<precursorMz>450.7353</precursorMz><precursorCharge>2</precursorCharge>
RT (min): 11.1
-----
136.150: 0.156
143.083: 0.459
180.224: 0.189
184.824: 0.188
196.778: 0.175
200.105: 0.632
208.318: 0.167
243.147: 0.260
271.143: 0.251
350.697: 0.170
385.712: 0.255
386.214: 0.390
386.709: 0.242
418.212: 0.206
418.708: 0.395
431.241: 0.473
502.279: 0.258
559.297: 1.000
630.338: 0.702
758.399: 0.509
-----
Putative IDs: {"AAGAAGAGGAAR": "99%"}
Modifications: none; Molecular formula: C35H61N15O13; Monoisotopic mass: 899.4573 Da; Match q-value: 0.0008; Source protein: Mediator of RNA polymerase II transcription subunit 13 (LOC113508655, A0A7E5X4W7); Precursor neutral mass: 899.456 Da; Residues whose order the peaks leave open: G8-R12
Ions assigned:
-----
136.150: 0.156 = n/a
143.083: 0.459 = b2
180.224: 0.189 = n/a
184.824: 0.188 = n/a
196.778: 0.175 = n/a
200.105: 0.632 = b3
208.318: 0.167 = n/a
243.147: 0.260 = a4
271.143: 0.251 = b4
350.697: 0.170 = n/a
385.712: 0.255 = n/a
386.214: 0.390 = n/a
386.709: 0.242 = n/a
418.212: 0.206 = n/a
418.708: 0.395 = n/a
431.241: 0.473 = y5
502.279: 0.258 = y6
559.297: 1.000 = y7
630.338: 0.702 = y8
758.399: 0.509 = y10
-----

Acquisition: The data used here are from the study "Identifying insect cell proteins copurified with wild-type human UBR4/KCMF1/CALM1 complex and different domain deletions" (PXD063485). This sample is of Trichoplusia ni origin. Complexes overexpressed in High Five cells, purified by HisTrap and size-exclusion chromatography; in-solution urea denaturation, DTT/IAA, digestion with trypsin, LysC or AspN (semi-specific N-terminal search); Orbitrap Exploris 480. Sample details: strain: High Five cells; material: purified recombinant human UBR4/KCMF1/CALM1 complex with copurified insect proteins; extract: HisTrap affinity and size-exclusion purification. Digest: trypsin. The measurements used Orbitrap Exploris 480 as the mass spectrometer and HCD for fragmentation.